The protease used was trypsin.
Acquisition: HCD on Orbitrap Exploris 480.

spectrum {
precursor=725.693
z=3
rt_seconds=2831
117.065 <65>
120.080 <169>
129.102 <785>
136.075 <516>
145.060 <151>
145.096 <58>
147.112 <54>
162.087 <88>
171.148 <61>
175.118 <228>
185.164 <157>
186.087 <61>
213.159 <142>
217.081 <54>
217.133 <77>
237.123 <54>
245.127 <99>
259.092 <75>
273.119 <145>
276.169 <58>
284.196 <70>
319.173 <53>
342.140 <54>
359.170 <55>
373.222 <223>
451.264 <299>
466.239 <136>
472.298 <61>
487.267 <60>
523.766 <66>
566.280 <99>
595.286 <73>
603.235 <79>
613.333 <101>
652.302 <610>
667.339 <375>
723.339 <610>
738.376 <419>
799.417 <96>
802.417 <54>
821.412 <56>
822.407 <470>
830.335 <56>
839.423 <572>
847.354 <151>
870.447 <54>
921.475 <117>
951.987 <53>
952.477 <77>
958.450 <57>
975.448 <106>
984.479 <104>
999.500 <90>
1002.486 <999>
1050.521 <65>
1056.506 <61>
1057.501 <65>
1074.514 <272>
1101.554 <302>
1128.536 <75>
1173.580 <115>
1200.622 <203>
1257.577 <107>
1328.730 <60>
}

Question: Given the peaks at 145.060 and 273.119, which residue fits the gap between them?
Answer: Gap: 128.059 | Match: glutamine (Q) | Residue mass: 128.059

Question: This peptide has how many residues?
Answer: 19 amino acid residues.

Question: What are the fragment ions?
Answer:
- 175.118: y1 +R
- 451.264: y3 +YL
- 667.339: y5 +TD
- 738.376: y6 +A
- 839.423: y7 +T
- 1002.486: y8 +Y
- 1101.554: y9 +V
- 1200.622: y10 +V
- 951.987: y16++
- 145.060: b2 +SG
- 273.119: b3 +Q
- 603.235: b6 +SEN
- 847.354: b8 +PF
- 975.448: b9 +K
- 1074.514: b10 +V
- 1173.580: b11 +V
- 821.412: y7-H2O
- 984.479: y8-H2O
- 342.140: b4-H2O
- 830.335: b8-NH3
- 1056.506: b10-H2O
- 1057.501: b10-NH3
- 117.065: a2
- 245.127: a3
- 186.087: internal GQ
- 217.081: internal SE
- 276.169: internal FK
- 359.170: internal NPF
- 373.222: internal PFK
- 487.267: internal NPFK
- 120.080: imm(F)
- 136.075: imm(Y)

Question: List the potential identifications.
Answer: SGQSENPFKVVYTATDYLR
Match probability: 99%

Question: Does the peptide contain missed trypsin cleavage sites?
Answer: The peptide has 1, after K9.

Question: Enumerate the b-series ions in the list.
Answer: b2, b3, b6, b8, b9, b10 and b11.